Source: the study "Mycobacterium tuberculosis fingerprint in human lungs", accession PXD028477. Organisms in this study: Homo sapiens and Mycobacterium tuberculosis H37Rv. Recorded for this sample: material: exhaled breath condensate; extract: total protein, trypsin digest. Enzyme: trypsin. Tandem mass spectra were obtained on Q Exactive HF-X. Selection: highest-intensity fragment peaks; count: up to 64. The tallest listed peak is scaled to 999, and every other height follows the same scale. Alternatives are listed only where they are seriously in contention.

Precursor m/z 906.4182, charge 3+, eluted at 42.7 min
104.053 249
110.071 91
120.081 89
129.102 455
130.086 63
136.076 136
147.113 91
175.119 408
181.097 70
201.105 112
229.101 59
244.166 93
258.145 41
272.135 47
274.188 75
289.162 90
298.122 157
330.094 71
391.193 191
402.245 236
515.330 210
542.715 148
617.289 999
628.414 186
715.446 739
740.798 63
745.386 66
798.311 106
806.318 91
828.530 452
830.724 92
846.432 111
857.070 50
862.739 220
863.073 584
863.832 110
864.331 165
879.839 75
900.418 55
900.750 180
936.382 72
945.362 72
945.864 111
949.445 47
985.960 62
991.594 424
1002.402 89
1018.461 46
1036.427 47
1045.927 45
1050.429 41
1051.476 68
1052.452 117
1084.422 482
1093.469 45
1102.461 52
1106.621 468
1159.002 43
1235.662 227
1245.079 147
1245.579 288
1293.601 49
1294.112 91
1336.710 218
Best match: CCTKPESERM[+15.9949]PCTEDYLSLILNR
Confidence in the match: likely, 65%
Close rivals: CCTKP[+15.9949]ESERMPCTEDYLSLILNR - unlikely, 30%; CCTKPESERMP[+15.9949]CTEDYLSLILNR - unlikely, 5%
From protein: Albumin (ALB, P02769)
Residues: 460-482
Measured neutral mass: 2716.233 Da
Fragment assignments under the best match: 175.12 y1 | 289.16 y2 | 402.25 y3 | 515.33 y4 | 628.41 y5 | 715.45 y6 | 828.53 y7 | 991.59 y8 | 1106.62 y9 | 1235.66 y10 | 1336.71 y11 | 806.32 b14 2+ | 863.83 b15 2+ | 945.36 b16 2+ | 272.14 y2-NH3 | 900.42 precursor-H2O 3+ | 900.75 precursor-NH3 3+ | 104.05 immonium M | 136.08 immonium Y | 864.33 b15 2+ 13C | 945.86 b16 2+ 13C